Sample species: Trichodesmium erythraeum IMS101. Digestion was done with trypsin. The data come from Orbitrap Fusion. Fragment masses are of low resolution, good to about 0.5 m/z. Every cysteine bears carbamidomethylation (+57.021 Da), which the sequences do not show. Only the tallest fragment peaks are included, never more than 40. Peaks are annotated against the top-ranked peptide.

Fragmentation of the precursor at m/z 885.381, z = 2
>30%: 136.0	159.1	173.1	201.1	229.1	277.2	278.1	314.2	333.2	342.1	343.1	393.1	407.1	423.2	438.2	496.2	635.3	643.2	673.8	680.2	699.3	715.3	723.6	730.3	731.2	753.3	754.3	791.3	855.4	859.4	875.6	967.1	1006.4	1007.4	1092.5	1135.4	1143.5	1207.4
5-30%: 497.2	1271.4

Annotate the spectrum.
y3 +GEK 333.2, y4 +Y 496.2, y5 +F 643.2, y6 +S 730.3, y7 +E 859.4, y8 +F 1006.4, y9 +E 1135.4, b2 +ID 229.1, b3 +N 343.1, b5 +YE 635.3, a2 201.1, Imm-Y 136.0, y4 13C 497.2, y6 13C 731.2, y8 13C 1007.4

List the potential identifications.
#1 IDNYEEFESFYGEK | high

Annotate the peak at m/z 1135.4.
The annotation at m/z 1135.4 is y9, which stands for the last 9 residues (EFESFYGEK), charge 1+.

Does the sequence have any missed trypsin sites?
None were missed.

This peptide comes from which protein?
Lysozyme (Tery_3633, Q10YH6), residues 226 to 239.